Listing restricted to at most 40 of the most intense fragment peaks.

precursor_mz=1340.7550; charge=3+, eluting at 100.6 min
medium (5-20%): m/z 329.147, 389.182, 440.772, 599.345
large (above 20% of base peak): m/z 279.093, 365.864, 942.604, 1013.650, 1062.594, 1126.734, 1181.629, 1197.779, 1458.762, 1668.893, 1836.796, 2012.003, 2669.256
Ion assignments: 942.604 [y8]; 1013.650 [y9 +A]; 1126.734 [y10 +L]; 1197.779 [y11 +A]; 1458.762 [b14]; 1668.893 [b16 +PI]; 329.147 [int QEA]
Peptide matches: {"DLVGVLEDAIRGGYPILIIAEDIEQEALATLVVNKLR picked at isotope +1": 0.60}

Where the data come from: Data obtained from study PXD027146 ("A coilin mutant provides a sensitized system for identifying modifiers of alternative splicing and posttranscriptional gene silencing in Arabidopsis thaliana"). The sample was taken from Arabidopsis thaliana. Sample conditions: strain: Col-0; material: seedlings; time: 2 weeks old. Protein digestion was performed with trypsin. Peptides were fragmented with HCD and the spectra were recorded on Q Exactive.